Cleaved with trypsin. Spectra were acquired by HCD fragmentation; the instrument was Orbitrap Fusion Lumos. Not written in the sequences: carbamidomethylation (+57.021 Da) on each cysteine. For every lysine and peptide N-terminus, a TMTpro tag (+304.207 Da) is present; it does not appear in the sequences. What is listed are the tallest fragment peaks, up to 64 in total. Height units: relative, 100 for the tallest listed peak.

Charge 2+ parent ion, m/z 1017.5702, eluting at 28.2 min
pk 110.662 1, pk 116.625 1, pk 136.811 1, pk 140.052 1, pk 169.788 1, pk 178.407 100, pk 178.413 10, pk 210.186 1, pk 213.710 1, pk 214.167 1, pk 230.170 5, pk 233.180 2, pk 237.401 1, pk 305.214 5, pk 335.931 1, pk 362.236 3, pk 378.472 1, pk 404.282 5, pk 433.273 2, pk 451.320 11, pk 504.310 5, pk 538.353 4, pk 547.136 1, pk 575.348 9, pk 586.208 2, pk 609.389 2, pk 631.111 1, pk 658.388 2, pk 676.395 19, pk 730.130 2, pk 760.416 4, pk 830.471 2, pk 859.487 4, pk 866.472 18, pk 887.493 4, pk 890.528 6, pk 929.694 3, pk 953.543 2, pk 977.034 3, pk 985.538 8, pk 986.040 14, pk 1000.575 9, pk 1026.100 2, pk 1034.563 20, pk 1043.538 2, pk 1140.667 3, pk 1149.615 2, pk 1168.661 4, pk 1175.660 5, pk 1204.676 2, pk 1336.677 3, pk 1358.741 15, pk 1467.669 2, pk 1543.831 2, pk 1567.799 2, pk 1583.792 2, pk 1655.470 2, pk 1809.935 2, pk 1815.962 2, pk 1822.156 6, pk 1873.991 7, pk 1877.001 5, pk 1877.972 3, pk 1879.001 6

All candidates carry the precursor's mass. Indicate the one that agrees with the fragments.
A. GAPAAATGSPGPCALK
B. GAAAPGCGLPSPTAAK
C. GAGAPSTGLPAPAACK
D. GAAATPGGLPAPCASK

Best fit: D

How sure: almost certain, 99%
Interpreted peaks: cleaved tag = 305.214; b1 = 362.236; b2 = 433.273; y1 = 451.320; b3 = 504.310; y2 = 538.353; b4 = 575.348; y3 = 609.389; b5-H2O = 658.388; b5 = 676.395; b7 = 830.471; y5 = 866.472; b8 = 887.493; b9 = 1000.575; y7 = 1034.563; a11 = 1140.667; b11 = 1168.661; y9 = 1204.676; y11 = 1358.741